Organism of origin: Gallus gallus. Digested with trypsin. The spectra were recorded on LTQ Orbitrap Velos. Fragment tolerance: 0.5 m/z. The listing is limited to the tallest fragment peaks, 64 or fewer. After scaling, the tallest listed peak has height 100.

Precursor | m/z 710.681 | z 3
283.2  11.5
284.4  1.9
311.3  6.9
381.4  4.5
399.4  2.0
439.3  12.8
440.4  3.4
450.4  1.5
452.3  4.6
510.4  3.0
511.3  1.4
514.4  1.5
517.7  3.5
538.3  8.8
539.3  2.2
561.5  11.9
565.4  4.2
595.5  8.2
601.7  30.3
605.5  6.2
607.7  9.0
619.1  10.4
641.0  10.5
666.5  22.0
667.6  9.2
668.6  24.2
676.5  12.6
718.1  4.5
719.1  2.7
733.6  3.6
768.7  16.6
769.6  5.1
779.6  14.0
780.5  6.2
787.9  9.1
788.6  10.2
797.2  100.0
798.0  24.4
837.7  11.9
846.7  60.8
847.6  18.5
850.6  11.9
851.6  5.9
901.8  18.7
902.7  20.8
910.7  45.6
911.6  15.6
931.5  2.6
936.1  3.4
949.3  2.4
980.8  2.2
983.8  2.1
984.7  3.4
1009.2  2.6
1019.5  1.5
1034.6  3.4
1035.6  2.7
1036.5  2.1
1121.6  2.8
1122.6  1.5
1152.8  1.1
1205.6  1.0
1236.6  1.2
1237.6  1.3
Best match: YFQVGTVVDSPIDFYHSR [confident, 99%]
Theoretical neutral mass: 2129.0218 Da | Backbone bonds with an ion: 9 of 17 | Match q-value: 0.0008
Peaks accounted for:
a2: 283.2
b2: 311.3
b3: 439.3
b3 isotope: 440.4
a4: 510.4
y8++: 517.7
b4: 538.3
b4 isotope: 539.3
y9++: 561.5
y16-H2O+++ or y16-NH3+++: 601.7
y16+++: 607.7
y10++: 619.1
y11++: 668.6
y12++: 718.1
y13++: 768.7
y14-H2O++: 787.9
y14++: 797.2
y15-H2O++: 837.7
y15++: 846.7
y16++: 910.7
y8: 1034.6
y8 isotope: 1035.6
y9: 1121.6
y9 isotope: 1122.6
y10: 1236.6